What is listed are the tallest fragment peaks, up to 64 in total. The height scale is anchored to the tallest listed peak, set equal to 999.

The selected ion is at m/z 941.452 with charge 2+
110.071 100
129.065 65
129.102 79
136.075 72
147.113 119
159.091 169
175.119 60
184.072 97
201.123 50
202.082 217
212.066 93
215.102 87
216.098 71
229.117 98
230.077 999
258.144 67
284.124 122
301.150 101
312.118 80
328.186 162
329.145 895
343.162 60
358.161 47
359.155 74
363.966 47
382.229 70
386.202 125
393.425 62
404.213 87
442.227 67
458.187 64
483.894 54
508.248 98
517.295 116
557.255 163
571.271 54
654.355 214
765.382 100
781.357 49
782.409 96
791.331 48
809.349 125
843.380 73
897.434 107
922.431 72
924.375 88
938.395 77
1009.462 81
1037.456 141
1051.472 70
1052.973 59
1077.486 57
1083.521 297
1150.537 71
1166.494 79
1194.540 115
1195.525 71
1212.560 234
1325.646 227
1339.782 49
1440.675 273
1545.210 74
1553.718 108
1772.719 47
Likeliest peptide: NDVLDLEWDQHLEQK
Estimated probability: 99%
Bond coverage: 12 of 14; Protein match: Nuclear pore complex protein Nup214 (NUP214, P35658); Residues: 829-843; Species: Homo sapiens; Stretches of unproven order: N1-D2, E13-Q14
Fragment annotation: 230.077: b2; 329.145: b3; 1083.521: y8; 1440.675: y11; 1212.560: y9; 1325.646: y10; 202.082: a2; 654.355: y5; 159.091: immonium W; 557.255: b5; 328.186: DVL internal; 386.202: y3-H2O; 147.113: y1; 517.295: y4; 1194.540: y9-H2O; 897.434: y7; 301.150: a3; 765.382: y6-NH3; 110.071: immonium H; 229.117: LD internal; 508.248: QHLE internal; 782.409: y6; 212.066: b2-H2O; 215.102: DV internal; 404.213: y3; 312.118: b3-NH3; 129.102: y1-H2O; 1195.525: y9-NH3; 258.144: y2-NH3; 442.227: b4; 201.123: LD-CO internal; 358.161: DLE internal

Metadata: organism=Homo sapiens. Sample conditions: clinical group: histologically normal; time: adult; material: B cells; extract: basic reversed-phase peptide fractionation; method: basic reversed-phase fractionation, LTQ Orbitrap Elite; fraction: 04. MS2 fragmentation method: HCD.